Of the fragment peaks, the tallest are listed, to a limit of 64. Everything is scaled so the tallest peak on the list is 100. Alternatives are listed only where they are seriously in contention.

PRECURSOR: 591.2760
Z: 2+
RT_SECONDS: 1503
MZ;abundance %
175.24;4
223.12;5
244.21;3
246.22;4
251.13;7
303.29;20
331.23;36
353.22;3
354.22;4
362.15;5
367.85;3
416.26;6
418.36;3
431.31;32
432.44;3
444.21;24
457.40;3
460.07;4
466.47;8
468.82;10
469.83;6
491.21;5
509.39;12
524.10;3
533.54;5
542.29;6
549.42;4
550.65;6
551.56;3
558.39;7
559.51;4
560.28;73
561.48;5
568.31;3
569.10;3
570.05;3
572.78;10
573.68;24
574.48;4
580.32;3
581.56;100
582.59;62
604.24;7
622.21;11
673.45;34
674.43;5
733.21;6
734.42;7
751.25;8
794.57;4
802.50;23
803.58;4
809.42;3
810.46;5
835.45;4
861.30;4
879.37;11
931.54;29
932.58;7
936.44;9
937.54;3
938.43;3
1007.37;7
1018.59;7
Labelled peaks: 175.24 is y1, 223.12 is a2, 246.22 is y2, 251.13 is b2, 303.29 is y3, 362.15 is b3-H2O, 431.31 is y4, 432.44 is y4 isotope, 491.21 is b4-H2O, 509.39 is b4, 542.29 is y5-H2O, 560.28 is y5, 561.48 is y5 isotope, 604.24 is b5-H2O, 622.21 is b5, 673.45 is y6, 674.43 is y6 isotope, 751.25 is b6, 802.50 is y7, 803.58 is y7 isotope, 879.37 is b7, 931.54 is y8, 932.58 is y8 isotope, 936.44 is b8, 937.54 is b8 isotope, 1007.37 is b9, 1018.59 is y9
Match: YSEELEQGAR
Confidence: near certain, 99%
Chemical formula: C49H76N14O20
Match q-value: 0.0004
Precursor neutral mass: 1180.537 Da
Residues the ladder does not order: none

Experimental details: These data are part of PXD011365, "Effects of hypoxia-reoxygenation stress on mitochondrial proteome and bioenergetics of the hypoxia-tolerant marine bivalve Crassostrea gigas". organism=Magallana gigas. Recorded for this sample: material: gill mitochondria. The enzyme used for digestion was trypsin. Note that fragmentation was by CID. MS2 resolution: low (0.5 m/z tolerance).